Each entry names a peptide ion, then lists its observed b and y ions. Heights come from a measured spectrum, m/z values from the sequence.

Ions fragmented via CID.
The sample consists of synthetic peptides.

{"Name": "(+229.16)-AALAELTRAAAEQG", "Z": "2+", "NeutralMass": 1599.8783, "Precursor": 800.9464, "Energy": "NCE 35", "data": [[301.2073, 0.185, "b1"], [372.2444, 0.259, "b2"], [458.7460, 0.278, "y9^2"], [485.3285, 0.296, "b3"], [528.3242, 0.074, "b8^2"], [546.2518, 0.093, "y6"], [556.3656, 0.315, "b4"], [563.8427, 0.056, "b9^2"], [599.3613, 0.111, "b10^2"], [615.3279, 0.093, "y12^2"], [634.8798, 0.185, "b11^2"], [685.4082, 0.685, "b5"], [699.4011, 1.000, "b12^2"], [702.3529, 0.296, "y7"], [899.5400, 0.259, "b7"], [916.4847, 0.333, "y9"], [1045.5272, 0.259, "y10"], [1055.6411, 0.111, "b8"], [1116.5643, 0.407, "y11"], [1229.6484, 0.259, "y12"], [1300.6855, 0.278, "y13"]]}

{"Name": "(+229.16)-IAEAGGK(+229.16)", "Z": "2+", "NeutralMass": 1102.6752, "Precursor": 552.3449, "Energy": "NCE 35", "data": [[343.2543, 0.312, "b1"], [345.7028, 0.034, "y5^2"], [376.2757, 0.233, "y1"], [414.2914, 0.182, "b2"], [433.2972, 0.233, "y2"], [490.3187, 0.278, "y3"], [543.3340, 1.000, "b3"], [561.3558, 0.330, "y4"], [614.3711, 0.165, "b4"], [671.3926, 0.239, "b5"], [690.3984, 0.210, "y5"], [728.4140, 0.102, "b6"], [761.4355, 0.568, "y6"]]}

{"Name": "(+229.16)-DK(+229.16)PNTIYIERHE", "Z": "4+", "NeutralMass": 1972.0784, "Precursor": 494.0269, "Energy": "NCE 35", "data": [[148.0604, 0.010, "y1"], [221.1139, 0.020, "y3^2"], [285.1194, 0.020, "y2"], [342.1772, 0.090, "y5^2"], [345.1971, 0.050, "b1"], [351.7312, 0.190, "b2^2"], [400.2575, 0.020, "b3^2"], [423.7089, 0.390, "y6^2"], [441.2205, 0.060, "y3"], [457.2790, 0.320, "b4^2"], [480.2509, 0.040, "y7^2"], [507.8029, 1.000, "b5^2"], [543.6368, 0.020, "y11^3"], [563.6627, 0.080, "b10^3"], [564.3448, 0.700, "b6^2"], [570.2631, 0.230, "y4"], [609.3490, 0.300, "b11^3"], [645.8765, 0.240, "b7^2"], [683.3471, 0.310, "y5"], [702.4550, 0.020, "b2"], [766.9399, 0.060, "b9^2"], [844.9904, 0.010, "b10^2"], [846.4105, 0.570, "y6"]]}

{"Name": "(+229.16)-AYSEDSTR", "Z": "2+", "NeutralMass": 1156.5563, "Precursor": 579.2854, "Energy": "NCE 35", "data": [[175.1190, 0.060, "y1"], [276.1666, 0.020, "y2"], [301.2073, 0.070, "b1"], [363.1987, 0.700, "y3"], [464.2707, 0.100, "b2"], [478.2256, 0.160, "y4"], [551.3027, 0.060, "b3"], [607.2682, 0.010, "y5"], [680.3453, 0.190, "b4"], [694.3002, 0.050, "y6"], [795.3722, 1.000, "b5"], [857.3635, 0.110, "y7"], [882.4042, 0.240, "b6"], [983.4519, 0.090, "b7"]]}

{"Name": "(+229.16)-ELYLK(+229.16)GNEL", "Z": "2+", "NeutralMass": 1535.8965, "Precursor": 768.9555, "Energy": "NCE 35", "data": [[359.2128, 0.130, "b1"], [432.2089, 0.020, "y4"], [472.2969, 0.120, "b2"], [533.3107, 0.010, "y7^2"], [553.3547, 0.310, "b5^2"], [581.8654, 0.140, "b6^2"], [635.3602, 0.170, "b3"], [638.8869, 0.550, "b7^2"], [703.4082, 1.000, "b8^2"], [748.4443, 0.110, "b4"], [789.4668, 0.120, "y5"], [902.5508, 0.130, "y6"], [1065.6141, 0.170, "y7"], [1105.7021, 0.010, "b5"], [1162.7236, 0.010, "b6"], [1178.6982, 0.120, "y8"], [1276.7666, 0.040, "b7"]]}

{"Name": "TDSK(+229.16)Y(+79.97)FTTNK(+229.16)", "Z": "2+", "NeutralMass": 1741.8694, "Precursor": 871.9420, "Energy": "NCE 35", "data": [[376.2757, 0.100, "y1"], [490.3187, 0.060, "y2"], [591.3663, 0.060, "y3"], [661.3718, 0.030, "b4"], [684.3077, 0.020, "b9^2"], [692.4140, 0.060, "y4"], [720.3886, 0.070, "y7^2"], [763.9047, 1.000, "y8^2"], [821.4181, 0.050, "y9^2"], [839.4824, 0.140, "y5"], [904.4015, 0.020, "b5"], [1051.4698, 0.030, "b6"], [1082.5121, 0.030, "y6"], [1152.5176, 0.030, "b7"], [1253.5653, 0.010, "b8"], [1367.6082, 0.050, "b9"]]}